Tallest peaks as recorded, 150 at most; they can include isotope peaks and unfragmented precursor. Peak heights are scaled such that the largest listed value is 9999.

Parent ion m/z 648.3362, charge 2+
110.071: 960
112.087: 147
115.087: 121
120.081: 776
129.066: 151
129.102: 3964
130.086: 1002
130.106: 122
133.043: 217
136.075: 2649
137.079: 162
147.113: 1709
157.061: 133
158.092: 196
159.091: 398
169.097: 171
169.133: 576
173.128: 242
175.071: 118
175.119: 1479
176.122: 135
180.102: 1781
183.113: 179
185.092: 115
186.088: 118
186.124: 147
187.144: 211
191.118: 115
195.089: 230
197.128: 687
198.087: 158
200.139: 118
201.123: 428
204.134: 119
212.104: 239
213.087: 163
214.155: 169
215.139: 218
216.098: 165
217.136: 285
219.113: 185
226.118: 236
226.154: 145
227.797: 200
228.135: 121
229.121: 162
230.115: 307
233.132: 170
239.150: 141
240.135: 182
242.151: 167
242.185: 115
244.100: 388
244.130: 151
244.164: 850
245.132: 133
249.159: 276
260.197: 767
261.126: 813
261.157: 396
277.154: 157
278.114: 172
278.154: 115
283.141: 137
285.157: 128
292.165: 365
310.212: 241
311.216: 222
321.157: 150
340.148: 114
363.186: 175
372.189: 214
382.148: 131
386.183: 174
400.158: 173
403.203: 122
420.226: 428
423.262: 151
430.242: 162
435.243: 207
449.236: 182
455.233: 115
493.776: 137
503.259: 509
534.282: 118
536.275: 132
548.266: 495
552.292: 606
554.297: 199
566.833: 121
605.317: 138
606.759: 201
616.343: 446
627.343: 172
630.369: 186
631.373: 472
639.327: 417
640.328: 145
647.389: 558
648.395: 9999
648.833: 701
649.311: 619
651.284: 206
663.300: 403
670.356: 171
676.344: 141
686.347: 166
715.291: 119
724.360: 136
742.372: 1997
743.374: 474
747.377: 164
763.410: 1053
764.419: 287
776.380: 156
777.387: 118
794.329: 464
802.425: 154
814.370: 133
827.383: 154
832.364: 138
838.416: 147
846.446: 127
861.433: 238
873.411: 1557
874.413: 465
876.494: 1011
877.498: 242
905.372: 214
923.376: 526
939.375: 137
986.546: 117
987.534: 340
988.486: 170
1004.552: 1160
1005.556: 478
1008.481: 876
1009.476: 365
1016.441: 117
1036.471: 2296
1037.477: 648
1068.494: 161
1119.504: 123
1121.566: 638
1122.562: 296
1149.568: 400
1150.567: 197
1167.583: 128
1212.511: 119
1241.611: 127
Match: VRELEDMYLK (very strong)
Modifications: none | Mass error: -1.0 ppm | Matched intensity: 33% | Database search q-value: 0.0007 | Taxon: Mus musculus
Labelled peaks: 129.102 y1-H2O+, 136.075 immonium Y, 1036.471 b8+, 742.372 b6+, 147.113 y1+, 873.411 b7+, 130.086 y1-NH3+, 1008.481 a8+, 260.197 y2+, 1037.477 b8+ isotope, 1121.566 a9+, 743.374 b6+ isotope, 874.413 b7+ isotope, 639.327 precursor-H2O++, 1149.568 b9+, 1009.476 a8+ isotope, 1122.562 a9+ isotope, 554.297 y4+, 1150.567 b9+ isotope, 627.343 b5+, 137.079 immonium Y isotope, 423.262 y3+, 112.087 immonium R-NH3, 239.150 b2-NH3+, 724.360 b6-H2O+, 130.106 y1-H2O+ isotope, 242.185 y2-H2O+

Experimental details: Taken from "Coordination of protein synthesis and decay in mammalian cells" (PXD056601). Taxon: Mus musculus. Proteolysis: trypsin. Mass spectrometer Orbitrap Exploris 480, fragmentation HCD.